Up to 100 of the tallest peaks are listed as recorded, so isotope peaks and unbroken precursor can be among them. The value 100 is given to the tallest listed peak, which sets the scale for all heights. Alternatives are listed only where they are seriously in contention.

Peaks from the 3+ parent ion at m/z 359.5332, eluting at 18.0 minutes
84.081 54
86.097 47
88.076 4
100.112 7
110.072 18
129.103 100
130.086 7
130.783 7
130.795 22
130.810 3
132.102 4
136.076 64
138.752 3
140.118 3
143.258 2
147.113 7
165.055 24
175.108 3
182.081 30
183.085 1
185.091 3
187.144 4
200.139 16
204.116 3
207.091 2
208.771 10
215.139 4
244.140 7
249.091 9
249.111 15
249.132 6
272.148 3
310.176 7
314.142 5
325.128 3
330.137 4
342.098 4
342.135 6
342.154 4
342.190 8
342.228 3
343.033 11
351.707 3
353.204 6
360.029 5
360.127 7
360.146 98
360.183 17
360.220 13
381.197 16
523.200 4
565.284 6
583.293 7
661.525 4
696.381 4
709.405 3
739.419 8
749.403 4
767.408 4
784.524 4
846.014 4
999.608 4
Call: RSHTTIAKY [high]
Modifications: none; Chemical formula: C47H77N15O14; Bonds covered: 6 of 8; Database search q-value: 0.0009; Stretches of unproven order: R1-S2
Assigned peaks: 84.081 -> immonium K-17 | 86.097 -> immonium L/I | 110.072 -> immonium H | 136.076 -> immonium Y | 182.081 -> y1 | 183.085 -> y1 M+1 | 244.140 -> b2 | 310.176 -> y2 | 353.204 -> a3 | 381.197 -> b3 | 565.284 -> b5-18 | 583.293 -> b5 | 696.381 -> b6 | 739.419 -> a7 | 749.403 -> b7-18 | 767.408 -> b7

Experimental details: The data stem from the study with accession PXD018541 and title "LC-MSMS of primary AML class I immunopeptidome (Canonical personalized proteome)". Sample: Homo sapiens. Sample conditions: material: leukemic blasts; clinical group: acute myeloid leukemia; extract: MHC class I peptides. These peptides were analyzed without prior protease digestion. Measurements were performed with Q Exactive HF as the instrument.